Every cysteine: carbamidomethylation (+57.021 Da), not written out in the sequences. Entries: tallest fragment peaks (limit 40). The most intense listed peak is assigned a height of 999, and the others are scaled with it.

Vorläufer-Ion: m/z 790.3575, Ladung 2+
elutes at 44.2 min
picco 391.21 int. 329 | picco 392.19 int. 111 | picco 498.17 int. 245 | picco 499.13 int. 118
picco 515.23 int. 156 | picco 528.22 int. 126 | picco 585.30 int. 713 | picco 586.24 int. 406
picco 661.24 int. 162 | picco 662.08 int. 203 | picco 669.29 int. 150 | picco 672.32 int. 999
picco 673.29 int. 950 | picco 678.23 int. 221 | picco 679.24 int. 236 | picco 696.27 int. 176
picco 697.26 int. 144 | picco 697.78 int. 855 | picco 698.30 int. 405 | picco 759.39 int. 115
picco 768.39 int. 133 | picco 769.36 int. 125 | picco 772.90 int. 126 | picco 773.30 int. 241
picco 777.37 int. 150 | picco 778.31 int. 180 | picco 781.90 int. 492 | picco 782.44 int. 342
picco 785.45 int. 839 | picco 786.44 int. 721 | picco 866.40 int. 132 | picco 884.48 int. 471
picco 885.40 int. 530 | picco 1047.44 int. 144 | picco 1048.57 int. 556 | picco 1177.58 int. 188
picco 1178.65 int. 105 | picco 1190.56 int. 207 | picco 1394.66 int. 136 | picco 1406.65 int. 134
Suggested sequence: SVGCEYVLSGHSER, 99%
Formula: C65H102N20O24S
Intensity explained: 47%
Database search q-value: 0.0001
Protein: Triosephosphate isomerase (AB1Y20_005136, A0AB34J5P9)
Position in protein: 116-129
Measured neutral mass: 1578.700 Da
Residues the ladder does not order: S1-V2, C4-E5, S12-R14
Peaks accounted for: 391.21 [y3 +SER], 528.22 [y4 +H], 585.30 [y5 +G], 672.32 [y6 +S], 785.45 [y7 +L], 884.48 [y8 +V], 1047.44 [y9 +Y], 669.29 [y11²⁺ +CE], 697.78 [y12²⁺ +G], 696.27 [b6], 768.39 [y7-NH3], 866.40 [y8-H2O], 515.23 [b5-H2O], 678.23 [b6-H2O], 679.24 [b6-NH3], 777.37 [b7-H2O], 392.19 [y3 isotope]

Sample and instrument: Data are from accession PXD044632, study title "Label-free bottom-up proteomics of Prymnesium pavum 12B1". This sample is of Prymnesium parvum origin. The sample: strain: 12B1; material: lyophilized cell pellet; extract: tryptic peptides (urea/SDS lysate). The enzyme used for digestion was trypsin. MS/MS on Orbitrap Fusion, fragmentation by CID. Fragments were measured at unit resolution, so match them within 0.5 m/z.